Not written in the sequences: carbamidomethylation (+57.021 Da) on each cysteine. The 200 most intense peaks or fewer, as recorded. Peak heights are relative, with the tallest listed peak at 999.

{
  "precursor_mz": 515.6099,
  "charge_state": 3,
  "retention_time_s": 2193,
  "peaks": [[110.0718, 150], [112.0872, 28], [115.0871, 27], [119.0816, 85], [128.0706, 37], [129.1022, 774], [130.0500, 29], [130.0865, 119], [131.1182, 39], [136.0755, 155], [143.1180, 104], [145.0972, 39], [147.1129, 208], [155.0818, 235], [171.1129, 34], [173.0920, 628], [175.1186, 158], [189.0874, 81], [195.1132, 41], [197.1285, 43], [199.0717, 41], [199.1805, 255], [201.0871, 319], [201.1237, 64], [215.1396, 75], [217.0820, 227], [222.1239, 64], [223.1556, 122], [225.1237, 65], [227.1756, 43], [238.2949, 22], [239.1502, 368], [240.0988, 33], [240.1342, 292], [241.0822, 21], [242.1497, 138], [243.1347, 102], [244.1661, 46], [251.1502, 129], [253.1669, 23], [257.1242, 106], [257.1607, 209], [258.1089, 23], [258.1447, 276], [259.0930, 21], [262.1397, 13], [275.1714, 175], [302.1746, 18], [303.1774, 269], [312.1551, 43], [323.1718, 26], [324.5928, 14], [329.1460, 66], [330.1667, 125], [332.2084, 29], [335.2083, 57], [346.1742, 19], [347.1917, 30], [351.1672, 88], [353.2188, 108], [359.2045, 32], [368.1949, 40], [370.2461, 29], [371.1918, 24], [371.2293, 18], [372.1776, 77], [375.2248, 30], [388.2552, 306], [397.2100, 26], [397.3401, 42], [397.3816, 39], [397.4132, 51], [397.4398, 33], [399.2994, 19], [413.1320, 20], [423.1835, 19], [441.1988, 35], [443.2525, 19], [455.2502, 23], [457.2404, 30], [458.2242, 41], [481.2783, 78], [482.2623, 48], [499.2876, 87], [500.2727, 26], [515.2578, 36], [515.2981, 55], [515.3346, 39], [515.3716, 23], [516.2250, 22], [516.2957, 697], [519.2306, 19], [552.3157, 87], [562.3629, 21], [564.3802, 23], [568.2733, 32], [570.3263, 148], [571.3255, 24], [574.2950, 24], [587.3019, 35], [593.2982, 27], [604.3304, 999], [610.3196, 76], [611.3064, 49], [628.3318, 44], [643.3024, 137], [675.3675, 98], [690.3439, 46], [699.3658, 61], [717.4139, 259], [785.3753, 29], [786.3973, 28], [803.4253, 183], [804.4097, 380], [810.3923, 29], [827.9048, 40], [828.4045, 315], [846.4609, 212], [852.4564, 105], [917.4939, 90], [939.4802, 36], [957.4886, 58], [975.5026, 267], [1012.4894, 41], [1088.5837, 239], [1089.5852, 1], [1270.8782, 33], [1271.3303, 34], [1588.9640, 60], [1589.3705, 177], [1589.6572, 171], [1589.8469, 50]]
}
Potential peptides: {"AEQKLEEISELQK": "confident"}
Modified residues: none
Error: -1.0 ppm
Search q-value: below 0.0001
Peak assignments:
y5+: 604.3304
y1-H2O+: 129.1022
a2+: 173.0920
b2+: 201.0871
b7+: 828.4045
y3+: 388.2552
y2-NH3+: 258.1447
y8+: 975.5026
y6+: 717.4139
y9+: 1088.5837
y7+: 846.4609
y2-H2O+: 257.1607
y1+: 147.1129
y2+: 275.1714
b5+: 570.3263
EIS internal: 330.1667
y1-NH3+: 130.0865
b5-H2O+: 552.3157
y4-H2O+: 499.2876
LEE internal: 372.1776
b3+: 329.1460
b6+: 699.3658
y8-H2O+: 957.4886
EIS-H2O internal: 312.1551
SELQ internal: 458.2242
y5-NH3+: 587.3019
b4+: 457.2404
y3-H2O+: 370.2461
b7-H2O+: 810.3923
y4-NH3+: 500.2727
ELQ internal: 371.1918
b5+ isotope: 571.3255
ISEL internal: 443.2525
y3-NH3+: 371.2293
y9+ isotope: 1089.5852

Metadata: Species of origin: Schistosoma mansoni. Sample conditions: material: esophageal fragment; time: adult, 45 days after mouse infection. The sample was digested using trypsin.